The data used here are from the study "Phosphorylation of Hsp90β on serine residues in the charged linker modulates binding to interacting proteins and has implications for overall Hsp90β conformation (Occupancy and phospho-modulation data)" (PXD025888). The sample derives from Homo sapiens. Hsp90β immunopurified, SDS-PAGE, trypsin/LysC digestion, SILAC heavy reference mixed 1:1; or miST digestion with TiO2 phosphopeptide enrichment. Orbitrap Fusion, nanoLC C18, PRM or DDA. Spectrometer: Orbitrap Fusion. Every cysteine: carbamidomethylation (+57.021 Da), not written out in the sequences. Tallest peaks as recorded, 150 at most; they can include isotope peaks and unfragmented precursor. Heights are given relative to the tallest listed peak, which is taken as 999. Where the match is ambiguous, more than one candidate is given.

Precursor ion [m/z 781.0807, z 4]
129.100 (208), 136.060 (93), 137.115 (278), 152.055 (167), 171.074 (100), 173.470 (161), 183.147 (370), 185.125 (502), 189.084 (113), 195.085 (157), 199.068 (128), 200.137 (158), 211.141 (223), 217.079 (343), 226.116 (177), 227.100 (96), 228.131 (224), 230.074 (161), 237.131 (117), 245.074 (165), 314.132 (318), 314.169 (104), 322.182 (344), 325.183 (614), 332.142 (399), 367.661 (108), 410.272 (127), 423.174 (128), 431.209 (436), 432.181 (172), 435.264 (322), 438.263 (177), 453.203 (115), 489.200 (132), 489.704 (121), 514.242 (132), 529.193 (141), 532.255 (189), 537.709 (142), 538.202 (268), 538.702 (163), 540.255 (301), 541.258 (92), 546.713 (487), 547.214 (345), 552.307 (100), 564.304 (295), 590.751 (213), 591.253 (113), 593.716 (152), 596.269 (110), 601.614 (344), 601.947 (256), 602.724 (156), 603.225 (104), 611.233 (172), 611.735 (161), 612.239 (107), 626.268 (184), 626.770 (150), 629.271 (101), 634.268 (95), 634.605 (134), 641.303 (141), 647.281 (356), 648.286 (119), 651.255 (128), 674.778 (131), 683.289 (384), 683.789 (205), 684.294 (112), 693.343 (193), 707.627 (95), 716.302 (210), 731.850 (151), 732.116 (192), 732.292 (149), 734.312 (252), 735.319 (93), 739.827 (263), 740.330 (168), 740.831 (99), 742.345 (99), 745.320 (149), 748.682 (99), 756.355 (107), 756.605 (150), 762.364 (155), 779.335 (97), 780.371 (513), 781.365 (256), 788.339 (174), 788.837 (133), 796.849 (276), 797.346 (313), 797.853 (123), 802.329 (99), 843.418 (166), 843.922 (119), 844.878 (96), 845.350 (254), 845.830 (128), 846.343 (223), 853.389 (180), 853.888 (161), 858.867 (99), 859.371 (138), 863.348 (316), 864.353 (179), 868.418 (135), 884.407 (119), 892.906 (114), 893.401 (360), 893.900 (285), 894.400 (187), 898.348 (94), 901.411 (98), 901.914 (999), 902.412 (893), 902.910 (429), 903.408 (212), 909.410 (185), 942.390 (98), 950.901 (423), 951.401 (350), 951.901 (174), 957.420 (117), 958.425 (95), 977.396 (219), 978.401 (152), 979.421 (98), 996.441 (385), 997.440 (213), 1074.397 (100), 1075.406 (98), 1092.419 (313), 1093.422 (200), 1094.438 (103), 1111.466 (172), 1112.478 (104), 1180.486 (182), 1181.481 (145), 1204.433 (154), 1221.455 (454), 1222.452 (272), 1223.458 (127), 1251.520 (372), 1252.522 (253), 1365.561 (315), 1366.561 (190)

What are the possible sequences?
GHHVTDSENDEPLNLNAS[+79.9663]DSESEELHR[+10.0083] (confident)

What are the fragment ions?
185.125 [y1], 322.182 [y2], 435.264 [y3], 564.304 [y4], 693.343 [y5], 909.410 [y7], 996.441 [y8], 1111.466 [y9], 845.830 [y14^2], 950.901 [y16^2], 634.268 [y16^3], 195.085 [b2], 332.142 [b3], 431.209 [b4], 532.255 [b5], 647.281 [b6], 734.312 [b7], 367.661 [b7^2], 863.348 [b8], 432.181 [b8^2], 977.396 [b9], 489.200 [b9^2], 1092.419 [b10], 546.713 [b10^2], 1221.455 [b11], 611.233 [b11^2], 716.302 [b13^2], 762.364 [y6-H2O], 979.421 [y8-NH3], 1180.486 [y10-H3PO4], 590.751 [y10-H3PO4^2], 1251.520 [y11-H3PO4], 626.268 [y11-H3PO4^2], 1365.561 [y12-H3PO4], 683.289 [y12-H3PO4^2], 739.827 [y13-H3PO4^2], 796.849 [y14-H3PO4^2], 853.389 [y15-H3PO4^2], 901.914 [y16-H3PO4^2], 942.390 [y16-NH3^2], 314.132 [b3-H2O], 514.242 [b5-H2O], 629.271 [b6-H2O], 845.350 [b8-H2O], 423.174 [b8-H2O^2], 1074.397 [b10-H2O], 537.709 [b10-H2O^2], 538.202 [b10-NH3^2], 1204.433 [b11-NH3], 602.724 [b11-NH3^2], 183.147 [int PL-CO], 189.084 [int TD-CO], 199.068 [int TD-H2O], 200.137 [int LN-CO], 211.141 [int PL], 217.079 [int TD], 227.100 [int EP], 228.131 [int LN], 230.074 [int ND], 237.131 [int HV], 245.074 [int DE], 325.183 [int PLN], 438.263 [int PLNL], 453.203 [int HVTD], 552.307 [int PLNLN], 489.704 [b9^2 M+1], 538.702 [b10-NH3^2 M+1], 547.214 [b10^2 M+1], 591.253 [y10-H3PO4^2 M+1], 603.225 [b11-NH3^2 M+1], 611.735 [b11^2 M+1], 612.239 [b11^2 M+2], 626.770 [y11-H3PO4^2 M+1], 634.605 [y16^3 M+1], 648.286 [b6 M+1], 683.789 [y12-H3PO4^2 M+1], 684.294 [y12-H3PO4^2 M+2], 735.319 [b7 M+1], 740.330 [y13-H3PO4^2 M+1], 740.831 [y13-H3PO4^2 M+2], 797.346 [y14-H3PO4^2 M+1], 797.853 [y14-H3PO4^2 M+2], 846.343 [y14^2 M+1], 853.888 [y15-H3PO4^2 M+1], 864.353 [b8 M+1], 902.412 [y16-H3PO4^2 M+1], 902.910 [y16-H3PO4^2 M+2], 903.408 [y16-H3PO4^2 M+3], 951.401 [y16^2 M+1], 951.901 [y16^2 M+2], 978.401 [b9 M+1], 997.440 [y8 M+1], 1075.406 [b10-H2O M+1], 1093.422 [b10 M+1], 1094.438 [b10 M+2], 1112.478 [y9 M+1], 1181.481 [y10-H3PO4 M+1], 1222.452 [b11 M+1], 1223.458 [b11 M+2], 1252.522 [y11-H3PO4 M+1], 1366.561 [y12-H3PO4 M+1]

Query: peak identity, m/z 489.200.
Identity of m/z 489.200: b9^2 - the first 9 residues (GHHVTDSEN), charge 2+.